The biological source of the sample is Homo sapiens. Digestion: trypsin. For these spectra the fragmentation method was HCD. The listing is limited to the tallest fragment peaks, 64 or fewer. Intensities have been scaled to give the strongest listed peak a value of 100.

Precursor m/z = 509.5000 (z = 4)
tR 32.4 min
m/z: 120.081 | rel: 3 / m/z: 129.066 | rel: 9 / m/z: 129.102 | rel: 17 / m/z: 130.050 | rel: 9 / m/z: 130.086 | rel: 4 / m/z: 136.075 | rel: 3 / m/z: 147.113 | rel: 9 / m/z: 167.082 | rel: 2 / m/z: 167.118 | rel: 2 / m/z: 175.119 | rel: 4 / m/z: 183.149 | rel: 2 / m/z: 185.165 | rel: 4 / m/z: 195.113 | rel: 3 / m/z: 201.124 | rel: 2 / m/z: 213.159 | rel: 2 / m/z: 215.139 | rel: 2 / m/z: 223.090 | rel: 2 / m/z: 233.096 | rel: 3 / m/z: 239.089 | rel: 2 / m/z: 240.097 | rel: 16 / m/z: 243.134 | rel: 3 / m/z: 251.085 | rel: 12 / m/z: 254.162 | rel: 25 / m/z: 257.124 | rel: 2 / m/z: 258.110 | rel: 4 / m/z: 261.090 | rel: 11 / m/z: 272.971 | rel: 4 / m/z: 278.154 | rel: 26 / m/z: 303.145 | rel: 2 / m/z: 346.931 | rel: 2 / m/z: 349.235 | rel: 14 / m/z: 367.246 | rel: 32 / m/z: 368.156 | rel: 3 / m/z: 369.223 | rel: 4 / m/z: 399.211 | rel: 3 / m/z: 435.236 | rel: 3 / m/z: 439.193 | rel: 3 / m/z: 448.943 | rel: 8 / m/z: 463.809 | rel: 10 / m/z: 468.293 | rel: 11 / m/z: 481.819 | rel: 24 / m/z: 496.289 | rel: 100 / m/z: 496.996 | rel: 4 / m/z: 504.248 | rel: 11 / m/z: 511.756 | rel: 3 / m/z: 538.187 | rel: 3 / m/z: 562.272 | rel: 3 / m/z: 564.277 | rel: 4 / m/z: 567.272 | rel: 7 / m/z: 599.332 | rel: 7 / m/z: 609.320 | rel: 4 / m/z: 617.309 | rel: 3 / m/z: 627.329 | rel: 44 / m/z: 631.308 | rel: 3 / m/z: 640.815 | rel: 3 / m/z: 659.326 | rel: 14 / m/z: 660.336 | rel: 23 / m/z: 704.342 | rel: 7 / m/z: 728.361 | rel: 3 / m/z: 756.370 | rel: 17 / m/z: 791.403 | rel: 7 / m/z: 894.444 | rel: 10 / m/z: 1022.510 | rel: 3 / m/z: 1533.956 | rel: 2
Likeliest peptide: RPLEMEQQ[Deamidated]QAYRPEMK
Assignment confidence: 45%
Alternative assignments: RPLEMEQ[Deamidated]QQAYRPEMK (30%); RPLEMEQQQAYRPEMK picked at isotope +1 (20%)
Source protein: Heterogeneous nuclear ribonucleoprotein U-like protein 1 (HNRNPUL1, Q9BUJ2); Position in protein: 127-142; Species: Homo sapiens
Interpreted peaks for the leading candidate:
ion	m/z
y1-H2O	129.102
y1-NH3	130.086
imm. Y	136.075
y1	147.113
b3-H2O++	175.119
LE-CO internal	215.139
EM-CO internal	233.096
EQ-H2O internal	240.097
LE internal	243.134
b2	254.162
EQ internal	258.110
EM internal	261.090
y2	278.154
b3-H2O	349.235
b3	367.246
a4	468.293
b4	496.289
y4	504.248
y8++	511.756
y9-H2O++	567.272
a5	599.332
b5-H2O	609.320
b5	627.329
y10-H2O++	631.308
b6	756.370
y7	894.444
y8	1022.510